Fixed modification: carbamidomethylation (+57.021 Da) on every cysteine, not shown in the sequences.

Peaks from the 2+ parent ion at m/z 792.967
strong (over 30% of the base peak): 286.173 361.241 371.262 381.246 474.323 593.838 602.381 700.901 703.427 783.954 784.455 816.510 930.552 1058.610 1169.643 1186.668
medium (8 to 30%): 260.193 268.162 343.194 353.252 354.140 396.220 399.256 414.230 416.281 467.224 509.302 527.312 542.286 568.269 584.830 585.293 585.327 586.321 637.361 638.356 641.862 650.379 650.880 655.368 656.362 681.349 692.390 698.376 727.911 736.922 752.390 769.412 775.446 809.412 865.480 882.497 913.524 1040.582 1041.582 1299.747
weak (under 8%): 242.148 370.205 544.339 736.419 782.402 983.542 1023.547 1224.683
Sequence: LATIQQNLTQLTLK (0.99)
Chemical formula: C70H125N19O22 | Calculated monoisotopic mass: 1583.9247 Da | Bonds covered: 12 of 13 | Neutral mass: 1583.919 Da | Residues the ladder does not order: L13-K14
Identified fragments: internal IQ = 242.148; y2 = 260.193; b3-18 = 268.162; b3 = 286.173; internal TIQ = 343.194; y3 = 361.241; internal IQQ = 370.205; a4 = 371.262; b4-18 = 381.246; b4 = 399.256; internal ATIQ = 414.230; y4 = 474.323; b5-18 = 509.302; b5 = 527.312; y10-18^2 = 584.830; y10-17^2 = 585.327; y10^2 = 593.838; y5 = 602.381; b6-18 = 637.361; y11-17^2 = 641.862; y11^2 = 650.379; y11^2 M+1 = 650.880; b6 = 655.368; y12-17^2 = 692.390; y12^2 = 700.901; y6 = 703.427; y13-17^2 = 727.911; y13^2 = 736.419; y13^2 M+1 = 736.922; b7-17 = 752.390; b7 = 769.412; prec-18^2 = 783.954; prec-17^2 = 784.455; y7 = 816.510; b8 = 882.497; y8-17 = 913.524; y8 = 930.552; b9 = 983.542; y9-17 = 1041.582; y9 = 1058.610; y10-17 = 1169.643; y10 = 1186.668; b11 = 1224.683; y11 = 1299.747

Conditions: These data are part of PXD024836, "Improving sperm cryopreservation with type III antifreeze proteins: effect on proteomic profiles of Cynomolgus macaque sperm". Conditions of this sample: organism: Macaca fascicularis; material: sperm. The peptides come from proteins digested with trypsin. Spectra from timsTOF Pro.